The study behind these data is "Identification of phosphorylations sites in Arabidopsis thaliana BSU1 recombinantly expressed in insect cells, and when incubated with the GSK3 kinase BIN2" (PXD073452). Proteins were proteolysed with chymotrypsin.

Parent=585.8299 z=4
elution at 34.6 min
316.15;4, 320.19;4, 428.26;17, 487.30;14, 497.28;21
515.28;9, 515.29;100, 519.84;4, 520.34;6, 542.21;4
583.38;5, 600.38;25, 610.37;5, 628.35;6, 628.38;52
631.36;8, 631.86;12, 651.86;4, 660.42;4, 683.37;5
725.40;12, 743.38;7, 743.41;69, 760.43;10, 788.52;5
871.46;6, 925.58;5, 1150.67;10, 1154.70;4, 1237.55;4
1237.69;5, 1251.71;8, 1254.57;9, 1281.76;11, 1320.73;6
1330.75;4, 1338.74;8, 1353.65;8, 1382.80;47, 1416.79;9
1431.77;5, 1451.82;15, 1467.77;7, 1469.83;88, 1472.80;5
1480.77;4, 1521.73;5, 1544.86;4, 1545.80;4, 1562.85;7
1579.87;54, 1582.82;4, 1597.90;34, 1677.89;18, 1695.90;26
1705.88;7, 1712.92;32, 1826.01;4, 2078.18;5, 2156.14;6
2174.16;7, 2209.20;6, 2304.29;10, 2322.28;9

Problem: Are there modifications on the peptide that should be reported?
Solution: None.

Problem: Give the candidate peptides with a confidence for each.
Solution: VRTASLDQSTQDLHKKVISTL
Confidence: 99%

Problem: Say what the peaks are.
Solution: 515.29 is b5, 1469.83 is y13, 743.41 is b7, 1579.87 is y14-H2O, 628.38 is b6, 1382.80 is y12, 1597.90 is y14, 1712.92 is y15, 1695.90 is y15-NH3, 600.38 is a6, 497.28 is b5-H2O, 428.26 is b4, 1451.82 is y13-H2O, 487.30 is a5, 725.40 is b7-H2O, 1281.76 is y11, 871.46 is b8, 2209.20 is b20, 788.52 is y7, 610.37 is b6-H2O, 925.58 is y8, 320.19 is y3, 316.15 is int. SLD, 1826.01 is y16, 519.84 is y9++

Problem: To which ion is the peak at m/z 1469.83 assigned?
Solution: The signal at m/z 1469.83 is annotated y13: the last 13 residues (STQDLHKKVISTL), charge 1+.